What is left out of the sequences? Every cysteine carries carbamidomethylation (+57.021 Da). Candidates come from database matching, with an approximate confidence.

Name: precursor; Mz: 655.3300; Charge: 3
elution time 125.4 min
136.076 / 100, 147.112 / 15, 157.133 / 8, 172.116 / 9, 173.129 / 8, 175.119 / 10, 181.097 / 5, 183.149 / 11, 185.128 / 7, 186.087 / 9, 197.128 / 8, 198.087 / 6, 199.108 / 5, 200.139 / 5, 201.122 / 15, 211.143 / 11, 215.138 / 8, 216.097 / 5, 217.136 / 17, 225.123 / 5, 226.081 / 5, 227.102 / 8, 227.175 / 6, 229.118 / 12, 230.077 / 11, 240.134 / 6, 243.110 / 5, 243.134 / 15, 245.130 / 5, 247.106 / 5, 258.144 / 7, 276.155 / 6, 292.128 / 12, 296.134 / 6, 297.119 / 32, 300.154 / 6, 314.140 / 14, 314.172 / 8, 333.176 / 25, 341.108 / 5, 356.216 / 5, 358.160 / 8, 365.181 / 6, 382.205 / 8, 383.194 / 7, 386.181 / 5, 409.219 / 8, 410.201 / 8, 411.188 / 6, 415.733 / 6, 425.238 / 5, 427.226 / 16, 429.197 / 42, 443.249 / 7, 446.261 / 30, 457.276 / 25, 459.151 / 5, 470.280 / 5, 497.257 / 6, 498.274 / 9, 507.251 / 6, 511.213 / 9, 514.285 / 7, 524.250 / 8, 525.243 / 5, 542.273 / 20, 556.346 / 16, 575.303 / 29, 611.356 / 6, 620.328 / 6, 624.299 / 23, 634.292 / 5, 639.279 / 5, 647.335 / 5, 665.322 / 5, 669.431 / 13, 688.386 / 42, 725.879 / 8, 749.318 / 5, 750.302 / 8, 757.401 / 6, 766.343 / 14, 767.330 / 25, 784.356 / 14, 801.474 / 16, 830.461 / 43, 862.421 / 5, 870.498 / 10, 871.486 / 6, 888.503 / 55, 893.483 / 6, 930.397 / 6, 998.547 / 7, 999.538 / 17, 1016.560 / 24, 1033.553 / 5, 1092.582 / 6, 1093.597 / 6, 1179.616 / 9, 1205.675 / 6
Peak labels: 136.076 is imm. Y, 147.112 is y(1), 173.129 is int. SL-CO, 186.087 is b(2), 198.087 is int. QS-H2O, 201.122 is int. SL, 215.138 is int. LE-CO, 216.097 is int. QS, 225.123 is int. LE-H2O, 227.175 is int. LL, 229.118 is int. ID, 230.077 is int. DN, 243.110 is int. NQ, 243.134 is int. LE, 258.144 is y(2)-H2O, 276.155 is y(2), 292.128 is int. QY, 296.134 is b(3)-H2O, 297.119 is b(3)-NH3, 300.154 is int. ELG, 333.176 is y(3), 356.216 is int. LLE, 409.219 is b(4)-H2O, 410.201 is b(4)-NH3, 427.226 is b(4), 429.197 is int. ELGE, 443.249 is int. SLLE, 446.261 is y(4), 524.250 is b(5)-H2O, 575.303 is y(5), 688.386 is y(6), 766.343 is b(7)-H2O, 767.330 is b(7)-NH3, 784.356 is b(7), 801.474 is y(7), 870.498 is y(8)-H2O, 888.503 is y(8), 930.397 is b(8)-NH3, 998.547 is y(9)-H2O, 999.538 is y(9)-NH3, 1016.560 is y(9), 1179.616 is y(10)
Rank 1: QGQIDNQYQSLLELGEK picked at isotope +1
Chance of being right: 0.90
Runners-up: none close
Monoisotopic mass: 1961.9694 Da
Matched intensity: 59%
Cleavages seen: 12 of 16
Measured neutral mass: 1962.968 Da (M+1 peak)
Stretches of unproven order: Q1-G2, Q3-I4, D5-Q7

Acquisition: Sample source (organism): Mus musculus. Sample details: material: whole brain lysate immunoprecipitate; treatment: anti-Gαo IP, GTPγS; dose: 100 µM nucleotide; extract: gel plug in-gel tryptic digest. Proteins were subjected to digestion with trypsin. Precursors were fragmented using HCD; instrument: Q Exactive Plus.